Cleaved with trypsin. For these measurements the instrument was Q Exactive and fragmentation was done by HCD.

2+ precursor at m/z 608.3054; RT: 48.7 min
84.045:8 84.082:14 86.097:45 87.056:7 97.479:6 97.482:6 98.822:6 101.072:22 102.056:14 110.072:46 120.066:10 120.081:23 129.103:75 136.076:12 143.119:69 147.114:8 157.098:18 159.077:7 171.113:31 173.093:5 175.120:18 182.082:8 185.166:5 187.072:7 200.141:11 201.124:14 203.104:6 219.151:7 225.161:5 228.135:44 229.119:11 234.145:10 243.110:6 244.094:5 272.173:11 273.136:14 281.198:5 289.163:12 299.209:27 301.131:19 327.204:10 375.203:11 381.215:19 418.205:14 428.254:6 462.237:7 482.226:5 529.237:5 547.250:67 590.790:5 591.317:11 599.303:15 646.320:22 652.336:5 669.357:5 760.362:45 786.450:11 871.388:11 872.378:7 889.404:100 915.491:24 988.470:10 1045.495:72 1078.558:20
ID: GIGVENVEENR
Estimated confidence: confident, 99%
Lower-ranked matches: none
Formula: C49H82N16O20 | Calculated mass: 1214.5891 Da | Precursor error: +5.9 ppm | Intensity explained: 67% | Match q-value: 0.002 | Precursor neutral mass: 1214.596 Da | Termini: one end was not made by the enzyme
Assignments: y_1 (175.120); y_2 (289.163); y_3 (418.205); y_4 (547.250); y_5 (646.320); y_6 (760.362); y_7 (889.404); y_8 (988.470); y_9 (1045.495); b_2 (171.113); b_3 (228.135); b_4 (327.204); b_7 (669.357); y_4-H2O (529.237); y_7-H2O (871.388); y_7-NH3 (872.378); b_7-NH3 (652.336); a_2 (143.119); a_3 (200.141); a_4 (299.209); parent-H2O^2 (599.303); int(GV-CO) (129.103); int(GV) (157.098); int(VE-CO) (201.124); int(VE) (229.119); int(EN) (244.094); imm(E-H2O) (84.045); imm(L/I) (86.097); imm(N) (87.056); imm(E) (102.056)